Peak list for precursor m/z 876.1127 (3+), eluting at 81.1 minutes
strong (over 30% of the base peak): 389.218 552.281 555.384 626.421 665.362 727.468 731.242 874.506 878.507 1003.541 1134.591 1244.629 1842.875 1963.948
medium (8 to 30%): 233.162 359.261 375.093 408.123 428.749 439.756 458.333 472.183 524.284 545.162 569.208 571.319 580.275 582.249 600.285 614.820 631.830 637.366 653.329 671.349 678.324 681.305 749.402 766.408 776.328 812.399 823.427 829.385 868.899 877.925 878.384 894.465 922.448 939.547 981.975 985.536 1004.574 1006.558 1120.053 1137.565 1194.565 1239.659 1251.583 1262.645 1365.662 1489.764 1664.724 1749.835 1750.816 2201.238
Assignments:
a2	233.162
y3	359.261
b3	389.218
int. MEM(ox)	408.123
y8-18^2+	428.749
y4	458.333
a4	524.284
b4	552.281
y5	555.384
y6	626.421
y11^2+	631.830
a5	637.366
b5	665.362
y7	727.468
b6	766.408
b7	823.427
y8	874.506
b8	894.465
y18-17^2+	922.448
y9-64	939.547
y9-18	985.536
y9	1003.541
y10	1134.591
b10	1137.565
b11	1194.565
y11-18	1244.629
b12	1251.583
y11	1262.645
y14	1489.764
y18-18	1842.875
Possible sequences:
1. LFQYITGANEGGIQMEM(ox)TAPVLVK [99%]
Modified residues: oxidation on M17 | Molecular formula: C117H188N28O36S2 | Calculated monoisotopic mass: 2625.3182 Da | Explained intensity: 62% | Cleavages seen: 18 of 23 | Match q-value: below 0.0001 | Source protein: Heme-binding protein 1 (soul5l, A0A8C9WRI0) | Location: 90-113 | Residues whose order the peaks leave open: L1-Q3, N9-E10, L22-K24

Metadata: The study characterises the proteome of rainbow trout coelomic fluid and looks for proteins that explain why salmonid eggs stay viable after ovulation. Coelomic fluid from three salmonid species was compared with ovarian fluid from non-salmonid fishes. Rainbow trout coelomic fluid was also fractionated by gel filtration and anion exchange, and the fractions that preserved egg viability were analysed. Whole fluids stacked on NuPAGE gel and in-gel trypsin digested; HPLC fractions digested in solution. nanoLC on Aurora C18 column with 120 min (fluids) or 40 min (fractions) gradient, timsTOF Pro PASEF DDA. The proteins were cleaved with trypsin. Acquisition was done on timsTOF Pro.